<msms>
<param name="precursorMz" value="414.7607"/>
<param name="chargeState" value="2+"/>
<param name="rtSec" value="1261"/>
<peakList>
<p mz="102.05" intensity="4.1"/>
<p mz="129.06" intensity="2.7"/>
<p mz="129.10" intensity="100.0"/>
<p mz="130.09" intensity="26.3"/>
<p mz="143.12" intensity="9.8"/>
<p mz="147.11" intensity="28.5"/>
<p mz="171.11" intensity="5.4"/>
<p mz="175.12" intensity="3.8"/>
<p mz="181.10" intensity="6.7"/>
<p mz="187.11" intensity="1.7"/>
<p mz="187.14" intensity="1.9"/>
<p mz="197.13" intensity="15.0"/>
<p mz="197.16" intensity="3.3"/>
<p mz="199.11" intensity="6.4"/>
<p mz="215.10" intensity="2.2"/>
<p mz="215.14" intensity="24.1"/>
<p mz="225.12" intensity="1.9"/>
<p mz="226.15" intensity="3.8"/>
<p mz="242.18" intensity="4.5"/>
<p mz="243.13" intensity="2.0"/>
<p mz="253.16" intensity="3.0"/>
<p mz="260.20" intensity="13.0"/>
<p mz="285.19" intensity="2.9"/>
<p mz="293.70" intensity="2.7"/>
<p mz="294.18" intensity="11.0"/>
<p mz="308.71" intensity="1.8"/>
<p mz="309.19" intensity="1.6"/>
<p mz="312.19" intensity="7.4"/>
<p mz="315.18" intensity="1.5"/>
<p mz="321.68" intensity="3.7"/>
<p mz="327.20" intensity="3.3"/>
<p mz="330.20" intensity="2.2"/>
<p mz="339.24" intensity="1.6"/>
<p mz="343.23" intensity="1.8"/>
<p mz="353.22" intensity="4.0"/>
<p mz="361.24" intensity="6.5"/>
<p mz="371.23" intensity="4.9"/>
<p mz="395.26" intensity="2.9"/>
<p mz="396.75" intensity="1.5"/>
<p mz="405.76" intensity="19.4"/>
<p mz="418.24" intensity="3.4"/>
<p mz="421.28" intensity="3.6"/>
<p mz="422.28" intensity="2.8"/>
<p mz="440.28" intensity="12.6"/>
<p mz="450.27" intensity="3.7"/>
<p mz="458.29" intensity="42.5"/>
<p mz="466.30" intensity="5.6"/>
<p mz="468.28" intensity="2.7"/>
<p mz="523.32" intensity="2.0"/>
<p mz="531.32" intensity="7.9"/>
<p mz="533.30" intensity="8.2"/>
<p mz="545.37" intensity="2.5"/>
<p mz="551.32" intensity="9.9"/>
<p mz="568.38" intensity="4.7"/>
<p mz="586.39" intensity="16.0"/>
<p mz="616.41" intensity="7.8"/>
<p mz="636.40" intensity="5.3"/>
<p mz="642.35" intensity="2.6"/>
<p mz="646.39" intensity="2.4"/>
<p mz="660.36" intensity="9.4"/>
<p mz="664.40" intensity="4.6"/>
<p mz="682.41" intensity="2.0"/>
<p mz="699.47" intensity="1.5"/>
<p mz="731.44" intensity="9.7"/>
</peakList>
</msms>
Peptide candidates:
* EIKPTLK: 99%
Modified residues: none
Chemical formula: C38H69N9O11
Theoretical neutral mass: 827.5117 Da
Share of listed intensity explained: 75%
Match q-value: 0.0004
Order not fixed by the main ion series: none
What each peak is: 147.11 = y1 | 260.20 = y2 | 361.24 = y3 | 458.29 = y4 | 586.39 = y5 | 293.70 = y5(2+) | 699.47 = y6 | 243.13 = b2 | 371.23 = b3 | 468.28 = b4 | 682.41 = b6 | 129.10 = y1-18 | 130.09 = y1-17 | 242.18 = y2-18 | 440.28 = y4-18 | 568.38 = y5-18 | 285.19 = y5-17(2+) | 225.12 = b2-18 | 353.22 = b3-18 | 450.27 = b4-18 | 551.32 = b5-18 | 664.40 = b6-18 | 102.05 = a1 | 215.14 = a2 | 343.23 = a3 | 405.76 = parent-18(2+) | 171.11 = int(PT-28) | 181.10 = int(PT-18) | 199.11 = int(PT) | 226.15 = int(KP) | 294.18 = int(PTL-18) | 309.19 = int(KPT-18) | 312.19 = int(PTL) | 327.20 = int(KPT) | 339.24 = int(IKP)

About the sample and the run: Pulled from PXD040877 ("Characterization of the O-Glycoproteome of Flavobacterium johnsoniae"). Species of origin: Flavobacterium johnsoniae UW101. The sample: strain: UW101; material: soluble fraction; extract: SDS-PAGE gel bands, trypsin digest. Digestion: trypsin. Mass spectrometer: Orbitrap Fusion Lumos.